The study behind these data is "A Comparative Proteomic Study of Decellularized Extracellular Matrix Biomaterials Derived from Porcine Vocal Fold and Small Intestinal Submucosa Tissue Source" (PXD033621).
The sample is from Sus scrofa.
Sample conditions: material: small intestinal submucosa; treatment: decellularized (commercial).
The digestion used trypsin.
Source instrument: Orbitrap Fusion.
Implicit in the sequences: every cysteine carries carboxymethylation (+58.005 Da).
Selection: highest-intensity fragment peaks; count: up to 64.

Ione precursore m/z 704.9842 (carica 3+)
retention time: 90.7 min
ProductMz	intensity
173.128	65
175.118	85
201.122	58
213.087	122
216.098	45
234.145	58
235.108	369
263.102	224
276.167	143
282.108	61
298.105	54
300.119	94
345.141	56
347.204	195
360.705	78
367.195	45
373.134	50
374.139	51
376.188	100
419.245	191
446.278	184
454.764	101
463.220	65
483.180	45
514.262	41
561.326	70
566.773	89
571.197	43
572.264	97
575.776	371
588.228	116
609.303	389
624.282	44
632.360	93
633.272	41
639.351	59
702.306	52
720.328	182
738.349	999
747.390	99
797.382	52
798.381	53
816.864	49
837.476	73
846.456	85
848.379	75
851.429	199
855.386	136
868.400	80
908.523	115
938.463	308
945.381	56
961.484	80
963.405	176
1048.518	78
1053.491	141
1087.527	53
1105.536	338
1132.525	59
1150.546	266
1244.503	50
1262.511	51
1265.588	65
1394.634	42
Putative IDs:
1. DFLSQEGADPDSIEM[Dioxidation]VATR: 0.90
Calculated monoisotopic mass: 2111.9317 Da | Precursor error: -0.5 ppm | Explained intensity: 68% | Observed mass: 2111.931 Da
Peak annotations:
173.128 → internal LS-CO
175.118 → y1
201.122 → internal LS
213.087 → internal DP
216.098 → internal SQ
235.108 → a2
263.102 → b2
276.167 → y2
282.108 → internal PDS-H2O
300.119 → internal PDS
345.141 → internal SQE
347.204 → y3
373.134 → internal EGAD
376.188 → b3
446.278 → y4
463.220 → b4
566.773 → y10-H2O(2+)
575.776 → y10(2+)
609.303 → y5
624.282 → y11-H2O(2+)
702.306 → b6-H2O
720.328 → b6
738.349 → y6
816.864 → y15-H2O(2+)
848.379 → b8
851.429 → y7
938.463 → y8
963.405 → b9
1053.491 → y9
1132.525 → y10-H2O
1150.546 → y10
1244.503 → b12-H2O
1262.511 → b12